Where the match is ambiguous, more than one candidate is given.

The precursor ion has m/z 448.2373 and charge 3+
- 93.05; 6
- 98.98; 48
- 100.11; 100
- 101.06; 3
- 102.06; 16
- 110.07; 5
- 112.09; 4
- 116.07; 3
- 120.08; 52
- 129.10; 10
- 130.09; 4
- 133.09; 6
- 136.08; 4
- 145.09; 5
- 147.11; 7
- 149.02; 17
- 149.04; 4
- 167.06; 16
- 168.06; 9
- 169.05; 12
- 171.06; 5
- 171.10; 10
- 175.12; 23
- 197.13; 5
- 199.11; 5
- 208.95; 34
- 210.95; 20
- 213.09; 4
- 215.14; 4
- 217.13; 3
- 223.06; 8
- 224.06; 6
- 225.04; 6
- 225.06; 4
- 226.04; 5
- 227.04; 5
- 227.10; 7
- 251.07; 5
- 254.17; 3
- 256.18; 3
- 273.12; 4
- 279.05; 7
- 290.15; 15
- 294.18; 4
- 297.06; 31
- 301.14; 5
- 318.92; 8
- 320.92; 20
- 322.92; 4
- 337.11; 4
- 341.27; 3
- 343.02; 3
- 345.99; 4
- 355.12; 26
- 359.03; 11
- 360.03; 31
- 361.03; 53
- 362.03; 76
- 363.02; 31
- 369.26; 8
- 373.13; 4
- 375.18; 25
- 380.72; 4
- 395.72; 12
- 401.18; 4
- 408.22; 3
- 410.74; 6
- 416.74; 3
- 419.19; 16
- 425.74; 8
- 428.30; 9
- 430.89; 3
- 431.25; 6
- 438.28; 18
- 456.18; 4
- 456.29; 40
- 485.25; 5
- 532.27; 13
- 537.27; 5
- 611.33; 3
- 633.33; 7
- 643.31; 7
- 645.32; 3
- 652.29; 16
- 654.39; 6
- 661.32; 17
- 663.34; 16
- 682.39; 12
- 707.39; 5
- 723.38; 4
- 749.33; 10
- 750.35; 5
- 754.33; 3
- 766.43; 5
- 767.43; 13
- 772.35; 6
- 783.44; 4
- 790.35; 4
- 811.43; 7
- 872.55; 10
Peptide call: RVLSPEELEDR [0.99]
PTMs: none
Calculated monoisotopic mass: 1341.6888 Da
Intensity explained: 24%
Bond coverage: 9 of 10
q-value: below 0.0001
Source protein: Chromodomain-helicase-DNA-binding protein 1-like (CHD1L, Q86WJ1)
Residues: 633-643
Precursor neutral mass: 1341.690 Da
Order not fixed by the main ion series: R1-V2
Interpreted peaks: 102.06 [imm(E)] | 112.09 [imm(R-17)] | 120.08 [b2-17^2] | 175.12 [y1] | 256.18 [b2] | 273.12 [y2-17] | 290.15 [y2] | 341.27 [a3] | 369.26 [b3] | 401.18 [y3-18] | 419.19 [y3] | 428.30 [a4] | 438.28 [b4-18] | 456.29 [b4] | 532.27 [y4] | 643.31 [y5-18] | 654.39 [a6] | 661.32 [y5] | 682.39 [b6] | 772.35 [y6-18] | 790.35 [y6] | 811.43 [b7]

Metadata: Sample origin: Homo sapiens. Protease used: trypsin. Spectra were acquired by HCD fragmentation; the instrument was Q Exactive.